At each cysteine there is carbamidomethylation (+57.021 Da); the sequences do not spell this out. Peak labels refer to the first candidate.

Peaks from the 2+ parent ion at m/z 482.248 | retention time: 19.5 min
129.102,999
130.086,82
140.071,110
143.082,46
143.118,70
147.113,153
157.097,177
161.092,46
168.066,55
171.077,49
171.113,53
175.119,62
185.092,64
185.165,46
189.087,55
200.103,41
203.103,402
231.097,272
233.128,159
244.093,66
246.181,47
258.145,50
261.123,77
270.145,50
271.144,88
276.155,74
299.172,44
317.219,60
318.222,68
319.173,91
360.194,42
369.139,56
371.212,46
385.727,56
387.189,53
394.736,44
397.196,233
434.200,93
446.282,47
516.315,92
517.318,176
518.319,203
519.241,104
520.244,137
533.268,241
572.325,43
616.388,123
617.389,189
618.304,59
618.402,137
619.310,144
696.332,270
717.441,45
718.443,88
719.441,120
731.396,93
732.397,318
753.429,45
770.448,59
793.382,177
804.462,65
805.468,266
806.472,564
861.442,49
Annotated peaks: {"175.119": "y1", "319.173": "y3", "434.200": "y4", "533.268": "y5", "696.332": "y6", "793.382": "y7", "397.196": "y7^2", "171.113": "b2", "143.118": "a2"}
Proposed peptides:
1) VAPYVDSGR 99%
PTMs: none | Theoretical neutral mass: 962.4821 Da | From protein: Copper amine oxidase-like protein (Moth_2343, Q2RG10) | Location: 648-656 | Protein's organism: Moorella thermoacetica | Measured neutral mass: 962.481 Da | Residues whose order the peaks leave open: V1-A2, S7-G8

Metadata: The sample analysed here came from Moorella thermoacetica ATCC 39073. Proteomics of the Moorella thermoacetica-CdS photosynthetic biohybrid system, aiming to clarify electron transport, CO2 fixation and energy production. The sample: strain: ATCC 39073. The sample was digested using trypsin. Note that the data were acquired on Orbitrap Fusion Lumos with HCD fragmentation.